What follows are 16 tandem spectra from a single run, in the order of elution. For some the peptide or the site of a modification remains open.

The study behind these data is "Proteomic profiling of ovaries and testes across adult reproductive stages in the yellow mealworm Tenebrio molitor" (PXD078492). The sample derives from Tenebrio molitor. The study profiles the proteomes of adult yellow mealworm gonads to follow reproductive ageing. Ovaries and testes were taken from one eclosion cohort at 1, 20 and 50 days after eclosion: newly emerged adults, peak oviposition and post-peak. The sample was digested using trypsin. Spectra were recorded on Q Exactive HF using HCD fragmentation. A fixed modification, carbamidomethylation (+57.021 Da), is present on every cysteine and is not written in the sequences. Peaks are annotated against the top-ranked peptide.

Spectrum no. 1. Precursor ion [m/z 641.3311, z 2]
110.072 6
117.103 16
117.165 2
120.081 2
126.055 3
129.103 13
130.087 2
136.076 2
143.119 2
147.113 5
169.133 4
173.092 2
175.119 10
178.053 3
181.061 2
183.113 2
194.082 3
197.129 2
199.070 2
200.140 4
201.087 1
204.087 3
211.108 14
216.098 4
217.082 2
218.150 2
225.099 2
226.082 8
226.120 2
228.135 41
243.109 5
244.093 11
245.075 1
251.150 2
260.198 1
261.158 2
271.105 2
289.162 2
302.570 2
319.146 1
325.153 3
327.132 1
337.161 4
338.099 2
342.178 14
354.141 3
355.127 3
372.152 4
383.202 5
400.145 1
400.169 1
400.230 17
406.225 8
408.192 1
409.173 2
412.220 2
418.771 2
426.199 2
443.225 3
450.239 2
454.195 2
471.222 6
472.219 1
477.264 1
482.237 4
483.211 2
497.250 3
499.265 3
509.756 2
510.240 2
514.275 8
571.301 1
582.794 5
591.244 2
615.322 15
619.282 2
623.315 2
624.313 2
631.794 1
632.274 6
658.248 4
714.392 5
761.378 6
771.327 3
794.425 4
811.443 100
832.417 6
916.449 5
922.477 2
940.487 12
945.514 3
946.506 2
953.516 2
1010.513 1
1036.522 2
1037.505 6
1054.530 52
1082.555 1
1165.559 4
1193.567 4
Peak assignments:
175.119	y1
761.378	y7
945.514	y9
1082.555	y10
337.161	b3
450.239	b4
832.417	b8
408.192	y8-NH3²⁺
1193.567	y11-NH3
319.146	b3-H2O
916.449	b9-NH3
110.072	H immonium
Rank 1: AQHLAPVDTSSR (doubtful)

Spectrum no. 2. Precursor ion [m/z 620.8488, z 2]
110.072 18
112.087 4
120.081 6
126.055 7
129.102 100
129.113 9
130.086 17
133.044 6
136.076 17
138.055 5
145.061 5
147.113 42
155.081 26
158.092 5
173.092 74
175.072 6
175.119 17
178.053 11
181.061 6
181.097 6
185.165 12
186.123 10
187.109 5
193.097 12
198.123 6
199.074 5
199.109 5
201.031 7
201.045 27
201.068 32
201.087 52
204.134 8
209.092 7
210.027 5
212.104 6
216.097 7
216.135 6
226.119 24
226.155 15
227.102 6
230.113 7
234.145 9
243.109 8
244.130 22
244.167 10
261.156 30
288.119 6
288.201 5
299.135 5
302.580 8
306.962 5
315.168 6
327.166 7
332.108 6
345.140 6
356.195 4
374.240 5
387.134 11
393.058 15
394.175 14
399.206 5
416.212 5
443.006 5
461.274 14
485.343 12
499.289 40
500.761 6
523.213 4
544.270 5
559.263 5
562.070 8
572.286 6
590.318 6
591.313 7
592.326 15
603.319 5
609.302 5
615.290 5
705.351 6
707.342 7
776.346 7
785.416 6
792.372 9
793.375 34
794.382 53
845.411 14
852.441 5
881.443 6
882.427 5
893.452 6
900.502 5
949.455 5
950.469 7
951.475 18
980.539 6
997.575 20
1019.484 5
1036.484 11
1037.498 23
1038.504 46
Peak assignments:
147.113	y1
261.156	y2
461.274	y4
997.575	y9
499.289	y9²⁺
244.130	b2
980.539	b9
129.102	y1-H2O
130.086	y1-NH3
226.119	b2-H2O
227.102	b2-NH3
216.135	a2
Rank 1: KDPPQTITVNK (leaning)

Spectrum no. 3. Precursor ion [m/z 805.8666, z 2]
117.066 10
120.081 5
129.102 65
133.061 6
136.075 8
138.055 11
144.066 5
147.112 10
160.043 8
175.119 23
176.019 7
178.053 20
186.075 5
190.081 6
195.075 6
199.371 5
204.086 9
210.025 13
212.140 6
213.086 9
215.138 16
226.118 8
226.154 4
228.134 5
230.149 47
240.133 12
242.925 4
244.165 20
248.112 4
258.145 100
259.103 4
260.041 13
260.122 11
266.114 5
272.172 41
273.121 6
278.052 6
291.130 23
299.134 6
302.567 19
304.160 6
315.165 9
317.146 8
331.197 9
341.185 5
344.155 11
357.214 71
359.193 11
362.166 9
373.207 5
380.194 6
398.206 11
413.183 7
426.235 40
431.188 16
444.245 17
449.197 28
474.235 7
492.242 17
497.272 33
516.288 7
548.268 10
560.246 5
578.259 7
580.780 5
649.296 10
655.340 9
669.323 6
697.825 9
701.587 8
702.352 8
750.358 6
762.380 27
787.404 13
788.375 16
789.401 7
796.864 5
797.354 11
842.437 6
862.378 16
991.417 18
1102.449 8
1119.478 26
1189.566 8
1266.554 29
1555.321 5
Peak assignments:
175.119	y1
516.288	y5
702.352	y7
862.378	y8
991.417	y9
1119.478	y10
560.246	y10²⁺
1266.554	y11
697.825	y12²⁺
492.242	b4
1102.449	y10-NH3
474.235	b4-H2O
796.864	precursor-H2O²⁺
797.354	precursor-NH3²⁺
120.081	F immonium
Rank 1: TDKFQECGEGNGLR (confident)

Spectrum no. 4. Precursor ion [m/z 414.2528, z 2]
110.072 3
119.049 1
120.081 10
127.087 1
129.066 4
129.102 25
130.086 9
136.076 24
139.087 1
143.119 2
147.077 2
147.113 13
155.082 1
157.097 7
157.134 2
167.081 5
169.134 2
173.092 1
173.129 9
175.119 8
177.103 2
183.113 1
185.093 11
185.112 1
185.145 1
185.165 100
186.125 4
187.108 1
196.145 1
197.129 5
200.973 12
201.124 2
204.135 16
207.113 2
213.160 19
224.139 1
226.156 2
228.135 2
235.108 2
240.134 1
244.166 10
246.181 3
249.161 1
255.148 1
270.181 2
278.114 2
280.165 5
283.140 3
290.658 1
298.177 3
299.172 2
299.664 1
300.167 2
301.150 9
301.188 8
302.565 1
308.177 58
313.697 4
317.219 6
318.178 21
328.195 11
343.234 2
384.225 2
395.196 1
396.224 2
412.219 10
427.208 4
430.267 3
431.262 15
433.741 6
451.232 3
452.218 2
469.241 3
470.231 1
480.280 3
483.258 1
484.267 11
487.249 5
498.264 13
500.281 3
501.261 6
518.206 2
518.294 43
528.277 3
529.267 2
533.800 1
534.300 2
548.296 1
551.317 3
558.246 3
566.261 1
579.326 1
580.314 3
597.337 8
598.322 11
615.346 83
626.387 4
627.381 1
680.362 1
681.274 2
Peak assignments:
147.113	y1
204.135	y2
318.178	y3
431.262	y4
518.294	y5
615.346	y6
308.177	y6²⁺
213.160	b2
129.102	y1-H2O
130.086	y1-NH3
186.125	y2-H2O
187.108	y2-NH3
300.167	y3-H2O
301.150	y3-NH3
500.281	y5-H2O
597.337	y6-H2O
598.322	y6-NH3
299.172	y6-H2O²⁺
299.664	y6-NH3²⁺
185.165	a2
157.097	internal-PS-CO
167.081	internal-PS-H2O
173.129	internal-SL-CO
183.113	internal-SL-H2O
185.093	internal-PS
201.124	internal-SL
228.135	internal-LN
280.165	internal-IPS-H2O
298.177	internal-IPS
412.219	internal-PSLN
469.241	internal-PSLNG
Rank 1: VIPSLNGK (fairly confident)
Probable second peptide in the scan: MKETAEAYLGK, 3+, precursor 414.21. Ions: y3 317.219, y4 480.280, y5 551.317, y6 680.362

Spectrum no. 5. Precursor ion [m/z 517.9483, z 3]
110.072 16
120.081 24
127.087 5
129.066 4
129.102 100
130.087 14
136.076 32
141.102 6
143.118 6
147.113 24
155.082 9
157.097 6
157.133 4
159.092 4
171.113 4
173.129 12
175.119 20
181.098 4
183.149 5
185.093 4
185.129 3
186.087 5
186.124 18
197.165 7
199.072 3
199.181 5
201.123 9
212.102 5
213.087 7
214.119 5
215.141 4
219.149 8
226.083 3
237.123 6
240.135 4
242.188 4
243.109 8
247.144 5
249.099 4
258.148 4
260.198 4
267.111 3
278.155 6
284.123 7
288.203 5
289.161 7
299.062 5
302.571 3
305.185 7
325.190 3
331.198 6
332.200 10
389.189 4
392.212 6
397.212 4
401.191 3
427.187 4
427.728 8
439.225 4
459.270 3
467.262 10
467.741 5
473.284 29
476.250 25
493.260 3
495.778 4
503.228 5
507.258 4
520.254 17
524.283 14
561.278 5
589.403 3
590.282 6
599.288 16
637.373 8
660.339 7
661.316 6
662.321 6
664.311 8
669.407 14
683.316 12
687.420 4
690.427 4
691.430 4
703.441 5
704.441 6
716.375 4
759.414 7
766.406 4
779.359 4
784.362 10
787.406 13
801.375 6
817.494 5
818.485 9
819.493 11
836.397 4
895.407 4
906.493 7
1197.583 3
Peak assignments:
147.113	y1
664.311	y5
801.375	y6
401.191	y6²⁺
493.260	y8²⁺
1197.583	y10
599.288	y10²⁺
242.188	b2
129.102	y1-H2O
130.087	y1-NH3
258.148	y2-NH3
590.282	y10-H2O²⁺
110.072	H immonium
Rank 1: KLLPDALHTQCQK (tentative)

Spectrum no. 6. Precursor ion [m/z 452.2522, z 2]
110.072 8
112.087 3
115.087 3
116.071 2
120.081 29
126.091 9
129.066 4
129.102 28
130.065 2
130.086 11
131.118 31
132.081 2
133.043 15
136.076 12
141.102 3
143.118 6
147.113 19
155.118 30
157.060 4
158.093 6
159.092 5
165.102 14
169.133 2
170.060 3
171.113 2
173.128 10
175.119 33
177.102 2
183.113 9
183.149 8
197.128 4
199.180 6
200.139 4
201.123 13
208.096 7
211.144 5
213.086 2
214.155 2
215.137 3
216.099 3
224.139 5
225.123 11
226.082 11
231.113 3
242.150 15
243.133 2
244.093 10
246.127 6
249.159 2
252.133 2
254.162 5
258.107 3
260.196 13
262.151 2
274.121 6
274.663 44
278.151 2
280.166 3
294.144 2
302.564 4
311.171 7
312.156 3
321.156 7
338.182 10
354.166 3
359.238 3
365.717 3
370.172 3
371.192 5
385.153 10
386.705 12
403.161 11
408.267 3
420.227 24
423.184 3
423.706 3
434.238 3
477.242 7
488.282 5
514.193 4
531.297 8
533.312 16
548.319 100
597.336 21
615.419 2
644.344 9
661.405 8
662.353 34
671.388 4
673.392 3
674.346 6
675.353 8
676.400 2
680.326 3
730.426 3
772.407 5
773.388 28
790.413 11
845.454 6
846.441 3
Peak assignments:
147.113	y1
260.196	y2
420.227	y3
533.312	y4
662.353	y5
790.413	y6
242.150	b2
371.192	b3
129.102	y1-H2O
130.086	y1-NH3
644.344	y5-H2O
772.407	y6-H2O
773.388	y6-NH3
386.705	y6-H2O²⁺
224.139	b2-H2O
225.123	b2-NH3
354.166	b3-NH3
214.155	a2
385.153	internal-ELC-H2O
403.161	internal-ELC
133.043	C(cam) immonium
Rank 1: LQELCLK (fairly confident)

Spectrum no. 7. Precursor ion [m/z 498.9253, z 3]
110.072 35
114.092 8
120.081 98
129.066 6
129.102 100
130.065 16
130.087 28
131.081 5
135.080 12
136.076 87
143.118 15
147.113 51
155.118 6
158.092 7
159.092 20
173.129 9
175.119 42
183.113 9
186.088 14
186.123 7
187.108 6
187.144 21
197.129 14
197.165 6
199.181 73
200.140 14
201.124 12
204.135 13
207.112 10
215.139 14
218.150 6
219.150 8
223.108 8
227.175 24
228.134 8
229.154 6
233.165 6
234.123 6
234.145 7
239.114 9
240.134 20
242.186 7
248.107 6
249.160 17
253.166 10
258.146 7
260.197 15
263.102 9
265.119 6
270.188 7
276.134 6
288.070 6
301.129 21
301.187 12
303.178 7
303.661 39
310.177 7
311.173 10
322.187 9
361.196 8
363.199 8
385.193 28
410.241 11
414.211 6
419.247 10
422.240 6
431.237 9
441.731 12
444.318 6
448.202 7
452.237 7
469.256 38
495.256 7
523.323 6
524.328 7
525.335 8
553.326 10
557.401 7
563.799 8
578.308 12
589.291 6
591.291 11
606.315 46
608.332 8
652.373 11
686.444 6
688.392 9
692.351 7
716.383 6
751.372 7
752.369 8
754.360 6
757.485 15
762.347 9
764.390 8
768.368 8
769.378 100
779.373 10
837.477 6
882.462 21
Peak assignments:
175.119	y1
303.178	y2
431.237	y3
578.308	y4
692.351	y5
779.373	y6
270.188	b2
553.326	b4
716.383	b5
158.092	y1-NH3
414.211	y3-NH3
762.347	y6-NH3
253.166	b2-NH3
688.392	a5
120.081	F immonium
136.076	Y immonium
159.092	W immonium
Rank 1: LRPWYSNFQQR (confident)
Probable second peptide in the scan: IIYHFFR, 2+, precursor 498.28. Ions: b2 227.175, y2 322.187, y3 469.256, y4 606.315, y5 769.378, y6 882.462

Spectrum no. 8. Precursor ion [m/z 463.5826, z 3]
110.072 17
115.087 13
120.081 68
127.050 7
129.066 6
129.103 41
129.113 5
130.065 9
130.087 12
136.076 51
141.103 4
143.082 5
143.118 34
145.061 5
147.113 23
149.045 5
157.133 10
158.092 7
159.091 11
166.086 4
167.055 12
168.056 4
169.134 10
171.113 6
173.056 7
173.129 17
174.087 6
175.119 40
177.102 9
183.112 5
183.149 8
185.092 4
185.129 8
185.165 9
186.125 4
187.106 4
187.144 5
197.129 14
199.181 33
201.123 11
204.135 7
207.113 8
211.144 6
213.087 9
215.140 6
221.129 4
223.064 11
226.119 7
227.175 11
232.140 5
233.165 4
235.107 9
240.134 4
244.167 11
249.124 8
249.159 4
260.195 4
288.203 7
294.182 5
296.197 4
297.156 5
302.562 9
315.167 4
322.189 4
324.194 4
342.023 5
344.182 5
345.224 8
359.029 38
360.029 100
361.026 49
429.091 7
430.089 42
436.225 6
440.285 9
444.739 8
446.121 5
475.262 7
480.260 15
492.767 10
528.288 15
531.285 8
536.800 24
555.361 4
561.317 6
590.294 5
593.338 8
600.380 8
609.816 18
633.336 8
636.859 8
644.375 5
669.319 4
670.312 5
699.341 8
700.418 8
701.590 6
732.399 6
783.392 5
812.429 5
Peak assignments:
175.119	y1
436.225	y6²⁺
492.767	y7²⁺
528.288	y8²⁺
609.816	y9²⁺
171.113	b2
158.092	y1-NH3
143.118	a2
120.081	F immonium
129.113	R immonium
136.076	Y immonium
Rank 1: GIYALYETFRR (leaning)

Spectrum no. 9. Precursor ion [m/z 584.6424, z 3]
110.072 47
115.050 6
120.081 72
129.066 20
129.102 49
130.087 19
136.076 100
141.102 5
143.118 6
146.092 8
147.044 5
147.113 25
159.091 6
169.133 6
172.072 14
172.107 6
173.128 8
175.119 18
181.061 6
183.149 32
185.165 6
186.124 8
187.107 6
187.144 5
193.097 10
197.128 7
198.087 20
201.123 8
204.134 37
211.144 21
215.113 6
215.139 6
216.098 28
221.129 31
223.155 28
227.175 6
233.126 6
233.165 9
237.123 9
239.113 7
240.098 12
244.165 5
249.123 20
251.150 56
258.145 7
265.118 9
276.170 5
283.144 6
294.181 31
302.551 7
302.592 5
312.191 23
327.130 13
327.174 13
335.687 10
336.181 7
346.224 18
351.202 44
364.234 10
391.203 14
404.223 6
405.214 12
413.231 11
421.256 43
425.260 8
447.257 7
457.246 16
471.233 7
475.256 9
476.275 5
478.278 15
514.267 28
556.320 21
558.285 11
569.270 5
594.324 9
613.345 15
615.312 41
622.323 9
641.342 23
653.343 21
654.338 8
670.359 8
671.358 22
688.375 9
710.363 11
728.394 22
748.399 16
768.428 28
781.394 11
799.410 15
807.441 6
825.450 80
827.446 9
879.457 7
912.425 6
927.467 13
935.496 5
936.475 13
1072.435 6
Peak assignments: none made
Rank 1: unknown

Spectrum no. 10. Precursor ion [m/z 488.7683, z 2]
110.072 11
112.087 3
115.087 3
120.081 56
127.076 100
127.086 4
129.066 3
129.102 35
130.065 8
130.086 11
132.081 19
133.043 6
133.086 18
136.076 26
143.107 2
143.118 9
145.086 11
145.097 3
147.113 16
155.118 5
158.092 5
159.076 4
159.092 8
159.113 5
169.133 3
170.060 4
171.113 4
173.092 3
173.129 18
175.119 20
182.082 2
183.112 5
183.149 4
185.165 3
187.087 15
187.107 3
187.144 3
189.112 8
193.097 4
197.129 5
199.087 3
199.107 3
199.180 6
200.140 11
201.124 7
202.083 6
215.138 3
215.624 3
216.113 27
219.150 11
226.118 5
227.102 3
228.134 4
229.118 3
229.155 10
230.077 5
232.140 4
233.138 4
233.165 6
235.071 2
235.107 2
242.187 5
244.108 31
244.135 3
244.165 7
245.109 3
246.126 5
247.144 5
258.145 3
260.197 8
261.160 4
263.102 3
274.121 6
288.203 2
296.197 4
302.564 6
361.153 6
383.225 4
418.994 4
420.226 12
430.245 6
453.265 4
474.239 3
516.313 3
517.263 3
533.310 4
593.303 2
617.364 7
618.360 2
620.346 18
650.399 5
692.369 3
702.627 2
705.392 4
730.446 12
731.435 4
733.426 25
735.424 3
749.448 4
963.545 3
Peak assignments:
147.113	y1
260.197	y2
420.226	y3
533.310	y4
620.346	y5
733.426	y6
244.108	b2
129.102	y1-H2O
130.086	y1-NH3
242.187	y2-H2O
216.113	a2
133.043	C(cam) immonium
159.092	W immonium
Rank 1: GWLSICLK (fairly confident)

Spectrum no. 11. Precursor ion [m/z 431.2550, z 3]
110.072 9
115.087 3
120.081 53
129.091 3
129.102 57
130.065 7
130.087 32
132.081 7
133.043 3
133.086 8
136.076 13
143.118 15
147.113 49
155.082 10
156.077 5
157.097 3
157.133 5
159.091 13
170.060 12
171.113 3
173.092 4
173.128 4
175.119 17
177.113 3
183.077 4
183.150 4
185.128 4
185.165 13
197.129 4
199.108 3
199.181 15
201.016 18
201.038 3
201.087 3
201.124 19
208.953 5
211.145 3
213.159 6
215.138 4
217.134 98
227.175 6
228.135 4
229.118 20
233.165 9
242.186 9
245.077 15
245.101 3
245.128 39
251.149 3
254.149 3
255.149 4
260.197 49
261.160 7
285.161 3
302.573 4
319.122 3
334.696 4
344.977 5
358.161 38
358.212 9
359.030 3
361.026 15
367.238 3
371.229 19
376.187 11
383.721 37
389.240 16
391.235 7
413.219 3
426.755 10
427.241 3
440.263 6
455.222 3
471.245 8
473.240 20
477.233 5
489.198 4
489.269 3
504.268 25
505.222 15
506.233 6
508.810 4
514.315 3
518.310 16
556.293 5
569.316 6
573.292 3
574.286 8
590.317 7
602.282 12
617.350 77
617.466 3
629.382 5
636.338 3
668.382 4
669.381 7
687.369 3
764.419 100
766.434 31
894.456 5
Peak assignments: none made
Rank 1: unidentified

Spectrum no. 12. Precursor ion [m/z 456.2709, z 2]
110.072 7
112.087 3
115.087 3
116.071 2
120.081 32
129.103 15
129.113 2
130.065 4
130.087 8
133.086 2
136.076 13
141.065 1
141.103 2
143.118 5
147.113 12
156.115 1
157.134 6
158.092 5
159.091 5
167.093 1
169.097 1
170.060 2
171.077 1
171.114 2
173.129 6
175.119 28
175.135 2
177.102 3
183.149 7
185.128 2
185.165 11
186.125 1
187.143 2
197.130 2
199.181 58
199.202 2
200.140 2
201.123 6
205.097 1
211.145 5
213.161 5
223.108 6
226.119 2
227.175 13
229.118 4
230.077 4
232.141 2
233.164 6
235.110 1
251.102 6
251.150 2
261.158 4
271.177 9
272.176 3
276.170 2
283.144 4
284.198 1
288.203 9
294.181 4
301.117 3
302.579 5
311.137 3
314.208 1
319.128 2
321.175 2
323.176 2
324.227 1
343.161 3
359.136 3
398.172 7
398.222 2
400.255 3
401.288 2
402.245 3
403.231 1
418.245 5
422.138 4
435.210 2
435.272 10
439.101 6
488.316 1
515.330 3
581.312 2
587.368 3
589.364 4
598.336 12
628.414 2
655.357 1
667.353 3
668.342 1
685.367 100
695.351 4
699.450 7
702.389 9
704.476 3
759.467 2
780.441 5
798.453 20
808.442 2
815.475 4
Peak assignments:
175.119	y1
288.203	y2
435.272	y3
598.336	y4
685.367	y5
798.453	y6
227.175	b2
314.208	b3
158.092	y1-NH3
271.177	y2-NH3
418.245	y3-NH3
581.312	y4-NH3
667.353	y5-H2O
668.342	y5-NH3
780.441	y6-H2O
199.181	a2
173.129	internal-LS-CO
201.123	internal-LS
223.108	internal-SY-CO
233.164	internal-FI-CO
251.102	internal-SY
261.158	internal-FI
283.144	internal-YF-CO
311.137	internal-YF
398.172	internal-SYF
112.087	R-NH3 immonium
120.081	F immonium
129.113	R immonium
136.076	Y immonium
Rank 1: LLSYFIR (fairly confident)

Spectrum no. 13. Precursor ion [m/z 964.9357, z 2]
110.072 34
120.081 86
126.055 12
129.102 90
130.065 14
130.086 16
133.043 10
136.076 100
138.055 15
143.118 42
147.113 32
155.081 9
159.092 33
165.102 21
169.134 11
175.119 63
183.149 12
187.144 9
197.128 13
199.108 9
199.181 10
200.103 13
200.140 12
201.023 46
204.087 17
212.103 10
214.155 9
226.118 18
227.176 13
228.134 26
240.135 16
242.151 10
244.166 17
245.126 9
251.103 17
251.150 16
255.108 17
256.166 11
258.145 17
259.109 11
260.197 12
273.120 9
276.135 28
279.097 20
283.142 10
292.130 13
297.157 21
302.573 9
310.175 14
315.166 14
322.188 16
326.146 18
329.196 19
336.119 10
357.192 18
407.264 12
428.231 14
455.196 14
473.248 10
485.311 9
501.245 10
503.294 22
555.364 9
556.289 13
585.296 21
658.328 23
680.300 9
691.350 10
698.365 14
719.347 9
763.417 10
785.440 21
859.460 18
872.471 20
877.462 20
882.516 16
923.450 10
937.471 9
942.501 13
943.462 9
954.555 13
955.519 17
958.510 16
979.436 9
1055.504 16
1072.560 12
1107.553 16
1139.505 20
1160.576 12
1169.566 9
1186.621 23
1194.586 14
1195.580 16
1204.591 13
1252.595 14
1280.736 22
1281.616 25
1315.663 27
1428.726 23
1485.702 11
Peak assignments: none made
Rank 1: none found

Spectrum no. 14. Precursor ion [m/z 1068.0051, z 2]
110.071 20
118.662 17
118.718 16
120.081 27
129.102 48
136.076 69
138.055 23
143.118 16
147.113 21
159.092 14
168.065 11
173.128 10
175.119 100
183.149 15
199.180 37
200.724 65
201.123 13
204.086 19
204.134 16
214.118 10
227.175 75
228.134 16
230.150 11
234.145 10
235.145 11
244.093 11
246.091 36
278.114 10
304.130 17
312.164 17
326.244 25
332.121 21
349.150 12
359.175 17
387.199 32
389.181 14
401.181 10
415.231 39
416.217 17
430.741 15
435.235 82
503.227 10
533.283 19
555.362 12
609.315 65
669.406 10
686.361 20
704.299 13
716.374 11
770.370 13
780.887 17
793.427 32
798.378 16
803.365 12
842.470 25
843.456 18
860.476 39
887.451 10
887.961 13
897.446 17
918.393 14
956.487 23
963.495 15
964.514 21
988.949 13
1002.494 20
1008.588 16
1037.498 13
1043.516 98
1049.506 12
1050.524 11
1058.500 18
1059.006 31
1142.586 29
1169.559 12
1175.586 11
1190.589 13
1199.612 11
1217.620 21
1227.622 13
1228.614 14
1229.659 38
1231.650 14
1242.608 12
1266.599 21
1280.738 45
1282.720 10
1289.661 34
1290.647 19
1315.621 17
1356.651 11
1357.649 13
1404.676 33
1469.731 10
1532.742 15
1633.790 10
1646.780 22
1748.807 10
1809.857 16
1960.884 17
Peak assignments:
175.119	y1
387.199	y3
860.476	y7
1217.620	y10
609.315	y10²⁺
716.374	y12²⁺
780.887	y13²⁺
1002.494	y17²⁺
246.091	b2
359.175	b3
704.299	b6
803.365	b7
918.393	b8
1748.807	b15
1960.884	b17
842.470	y7-H2O
843.456	y7-NH3
1199.612	y10-H2O
1315.621	y11-NH3
1059.006	precursor-H2O²⁺
120.081	F immonium
Rank 1: MNLSEEVDLEDFVARPDR (fairly confident)

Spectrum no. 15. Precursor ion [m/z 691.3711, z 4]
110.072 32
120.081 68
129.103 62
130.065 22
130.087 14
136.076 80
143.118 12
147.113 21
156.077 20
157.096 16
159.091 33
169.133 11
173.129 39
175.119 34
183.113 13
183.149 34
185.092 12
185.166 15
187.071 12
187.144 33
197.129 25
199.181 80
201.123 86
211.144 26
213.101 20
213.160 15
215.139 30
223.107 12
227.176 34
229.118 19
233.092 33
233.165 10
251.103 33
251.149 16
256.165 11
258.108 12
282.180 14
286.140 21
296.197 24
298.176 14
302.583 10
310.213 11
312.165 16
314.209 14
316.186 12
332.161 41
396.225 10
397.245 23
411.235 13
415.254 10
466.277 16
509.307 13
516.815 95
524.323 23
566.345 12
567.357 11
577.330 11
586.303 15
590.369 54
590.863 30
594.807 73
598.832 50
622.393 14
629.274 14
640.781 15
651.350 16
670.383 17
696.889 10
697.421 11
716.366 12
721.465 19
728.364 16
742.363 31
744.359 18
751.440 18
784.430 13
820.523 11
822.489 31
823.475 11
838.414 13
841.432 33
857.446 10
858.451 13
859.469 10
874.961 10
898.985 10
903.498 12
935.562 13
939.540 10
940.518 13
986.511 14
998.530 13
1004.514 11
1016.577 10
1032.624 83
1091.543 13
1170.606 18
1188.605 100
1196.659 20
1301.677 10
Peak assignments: none made
Rank 1: unknown

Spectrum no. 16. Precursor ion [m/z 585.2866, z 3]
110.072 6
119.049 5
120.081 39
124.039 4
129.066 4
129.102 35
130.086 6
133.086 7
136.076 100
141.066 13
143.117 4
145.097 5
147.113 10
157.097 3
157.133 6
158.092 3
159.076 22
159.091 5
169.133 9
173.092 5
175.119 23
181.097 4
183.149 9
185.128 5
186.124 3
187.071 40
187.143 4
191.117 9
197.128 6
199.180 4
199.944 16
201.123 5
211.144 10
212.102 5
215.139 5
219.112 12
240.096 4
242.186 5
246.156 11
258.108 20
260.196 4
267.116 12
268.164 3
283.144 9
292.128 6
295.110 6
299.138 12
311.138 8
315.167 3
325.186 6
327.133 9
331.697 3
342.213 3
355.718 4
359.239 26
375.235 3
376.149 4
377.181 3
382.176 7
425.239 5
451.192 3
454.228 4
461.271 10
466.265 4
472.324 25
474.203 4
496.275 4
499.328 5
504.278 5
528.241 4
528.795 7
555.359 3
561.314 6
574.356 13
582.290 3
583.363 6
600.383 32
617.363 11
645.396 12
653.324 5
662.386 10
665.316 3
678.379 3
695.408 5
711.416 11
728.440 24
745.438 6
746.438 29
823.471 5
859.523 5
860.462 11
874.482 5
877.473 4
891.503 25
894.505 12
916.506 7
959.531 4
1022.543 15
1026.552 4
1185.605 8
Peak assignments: none made
Rank 1: no peptide assigned